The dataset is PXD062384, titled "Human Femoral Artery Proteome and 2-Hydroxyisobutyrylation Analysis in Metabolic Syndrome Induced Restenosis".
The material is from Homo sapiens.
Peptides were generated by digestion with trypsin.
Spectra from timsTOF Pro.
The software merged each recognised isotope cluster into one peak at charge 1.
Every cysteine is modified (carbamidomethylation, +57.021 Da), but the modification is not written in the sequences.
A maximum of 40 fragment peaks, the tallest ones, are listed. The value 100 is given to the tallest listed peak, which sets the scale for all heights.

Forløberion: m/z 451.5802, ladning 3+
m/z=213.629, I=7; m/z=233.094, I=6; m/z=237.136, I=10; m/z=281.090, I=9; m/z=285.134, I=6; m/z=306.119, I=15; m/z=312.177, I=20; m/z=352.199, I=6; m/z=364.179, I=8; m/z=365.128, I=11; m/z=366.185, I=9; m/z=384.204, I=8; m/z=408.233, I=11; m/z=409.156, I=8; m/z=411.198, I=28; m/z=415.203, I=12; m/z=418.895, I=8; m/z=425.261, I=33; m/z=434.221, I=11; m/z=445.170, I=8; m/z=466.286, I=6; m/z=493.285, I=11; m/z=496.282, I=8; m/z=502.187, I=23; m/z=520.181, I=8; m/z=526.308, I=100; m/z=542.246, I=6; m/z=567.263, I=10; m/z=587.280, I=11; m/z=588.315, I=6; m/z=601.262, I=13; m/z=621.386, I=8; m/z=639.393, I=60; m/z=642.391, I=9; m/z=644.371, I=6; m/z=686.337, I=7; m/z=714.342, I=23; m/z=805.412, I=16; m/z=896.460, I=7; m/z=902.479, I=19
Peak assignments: 312.177 y(2)+; 425.261 y(3)+; 526.308 y(4)+; 639.393 y(5)+; 237.136 b(2)+; 384.204 b(3)+; 601.262 b(5)+; 714.342 b(6)+; 408.233 y(3)-NH3+; 621.386 y(5)-H2O+; 285.134 internal HF; 352.199 internal TLH; 365.128 internal FCG; 502.187 internal HFCG
Candidates, best first: {"VHFCGLLTLHR": "very strong, 99%"}
Mods: only the fixed ones; Precursor error: +0.3 ppm; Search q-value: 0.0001; Observed mass: 1351.719 Da; Stretches of unproven order: V1-H2, C4-G5, H10-R11